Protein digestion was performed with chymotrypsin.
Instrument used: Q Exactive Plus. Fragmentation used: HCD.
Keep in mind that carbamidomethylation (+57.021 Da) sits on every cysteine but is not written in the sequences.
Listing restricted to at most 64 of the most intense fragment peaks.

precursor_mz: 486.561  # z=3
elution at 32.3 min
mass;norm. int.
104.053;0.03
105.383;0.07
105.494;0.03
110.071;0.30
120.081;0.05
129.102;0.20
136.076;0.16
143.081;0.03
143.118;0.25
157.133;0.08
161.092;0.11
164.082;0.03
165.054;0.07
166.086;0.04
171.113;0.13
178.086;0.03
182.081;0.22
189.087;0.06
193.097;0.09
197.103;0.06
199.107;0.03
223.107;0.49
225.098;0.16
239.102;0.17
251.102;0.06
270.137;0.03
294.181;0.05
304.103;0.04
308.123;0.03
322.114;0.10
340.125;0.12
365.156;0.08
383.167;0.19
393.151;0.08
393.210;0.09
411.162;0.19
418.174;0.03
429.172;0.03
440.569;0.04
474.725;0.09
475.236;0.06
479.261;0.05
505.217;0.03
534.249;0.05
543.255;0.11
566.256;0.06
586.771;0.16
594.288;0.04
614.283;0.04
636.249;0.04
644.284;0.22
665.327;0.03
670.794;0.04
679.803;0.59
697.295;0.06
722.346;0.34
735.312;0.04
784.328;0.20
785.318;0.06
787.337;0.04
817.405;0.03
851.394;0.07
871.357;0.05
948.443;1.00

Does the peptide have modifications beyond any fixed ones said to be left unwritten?
No.

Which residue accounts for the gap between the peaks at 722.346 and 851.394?
The spacing comes out at 129.048. That corresponds to glutamate (E), residue mass 129.043.

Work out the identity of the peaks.
Imm-M at 104.053, Imm-H at 110.071, a2 at 143.118, b2 at 171.113, internal SH-28 at 197.103, internal SH at 225.098, internal DSH-18 at 322.114, internal DSH at 340.125, internal ADSH at 411.162, y8(2+) at 474.725, y9-18(2+) at 534.249, y9(2+) at 543.255, y10(2+) at 586.771, y11(2+) at 644.284, y12-18(2+) at 670.794, y12(2+) at 679.803, y6 at 722.346, y7 at 851.394, y8 at 948.443

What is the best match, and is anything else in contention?
1. VADSHPESERISM | high, 99%

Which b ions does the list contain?
b2.

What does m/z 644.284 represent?
Identity of m/z 644.284: y11(2+) - the last 11 residues (DSHPESERISM), charge 2+.